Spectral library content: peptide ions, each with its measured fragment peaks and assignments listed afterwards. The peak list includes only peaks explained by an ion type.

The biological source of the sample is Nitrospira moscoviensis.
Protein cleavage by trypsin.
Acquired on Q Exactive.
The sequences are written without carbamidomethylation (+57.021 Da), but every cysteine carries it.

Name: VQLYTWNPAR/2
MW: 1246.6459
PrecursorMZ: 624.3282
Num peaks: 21
87.056 92 immonium N
101.071 87 immonium Q
112.087 71 immonium R-NH3
136.075 327 immonium Y
158.092 95 y1-NH3
159.091 120 immonium W
175.118 499 y1
200.139 74 a2
211.106 356 b2-NH3
228.133 999 b2
326.181 156 y3-NH3
341.217 146 b3
343.207 187 y3
364.174 92 y6-NH3++
440.223 72 y4-NH3
457.251 82 y4
643.325 201 y5
744.374 289 y6
905.455 279 b7
907.440 527 y7
1020.519 611 y8
Chance of being right: 99%

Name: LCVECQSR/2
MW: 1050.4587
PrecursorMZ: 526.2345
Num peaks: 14
84.045 48 immonium E-H2O
86.097 999 immonium L/I
101.071 130 immonium Q
112.087 176 immonium R-NH3
133.043 111 immonium C(cam)
158.092 142 y1-NH3
175.118 449 y1
246.126 95 a2
262.149 65 y2
274.121 250 b2
550.237 196 y4
679.281 404 y5
778.344 694 y6
938.370 182 y7
Chance of being right: 99%

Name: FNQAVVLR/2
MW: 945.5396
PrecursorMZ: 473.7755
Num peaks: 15
72.081 625 immonium V
84.045 50 immonium Q-NH3
86.097 679 immonium L/I
87.056 56 immonium N
101.071 219 immonium Q
120.080 999 immonium F
171.112 109 internal-AV
175.119 258 y1
245.091 121 b2-NH3
262.116 99 b2
288.200 102 y2
387.269 206 y3
486.337 245 y4
557.374 276 y5
685.429 170 y6
Chance of being right: 99%

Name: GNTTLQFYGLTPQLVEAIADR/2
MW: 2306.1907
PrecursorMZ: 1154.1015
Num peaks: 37
172.071 75 b2
175.118 441 y1
187.143 88 internal-TL-CO
197.127 70 internal-TL-H2O
215.138 72 internal-TL
216.097 56 internal-NT
226.118 51 internal-PQ
242.149 105 internal-LQ
255.107 100 b3-H2O
273.119 78 b3
276.132 55 internal-QF
290.145 53 y2
314.169 51 internal-EAI
339.202 61 internal-PQL
343.196 63 internal-TLQ
356.156 213 b4-H2O
361.182 177 y3
374.167 67 b4
469.239 140 b5-H2O
474.266 106 y4
487.250 64 b5
545.303 272 y5
567.315 59 internal-PQLVE
598.283 76 b6-NH3
615.307 52 b6
674.343 219 y6
745.354 62 b7-NH3
773.413 99 y7
886.488 67 y8
1111.604 999 y10
1212.655 480 y11
1325.734 197 y12
1382.759 821 y13
1545.819 575 y14
1692.893 440 y15
1803.920 80 y16-NH3
1820.949 206 y16
Chance of being right: 99%

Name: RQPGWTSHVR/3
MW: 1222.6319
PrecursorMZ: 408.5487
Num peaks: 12
101.071 212 immonium Q
110.071 387 immonium H
157.108 194 y1-H2O
159.091 999 immonium W
175.118 624 y1
206.126 325 y3++
274.187 175 y2
285.166 639 b2
411.245 395 y3
439.241 604 b4
498.277 469 y4
599.322 383 y5
Chance of being right: 99%

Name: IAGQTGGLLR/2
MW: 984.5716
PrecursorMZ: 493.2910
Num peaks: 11
84.045 58 immonium Q-NH3
86.097 999 immonium L/I
101.071 106 immonium Q
157.133 408 a2
175.118 109 y1
185.127 226 b2
186.087 61 internal-GQ
515.326 135 y5
616.376 227 y6
801.451 294 y8
872.478 180 y9
Chance of being right: 99%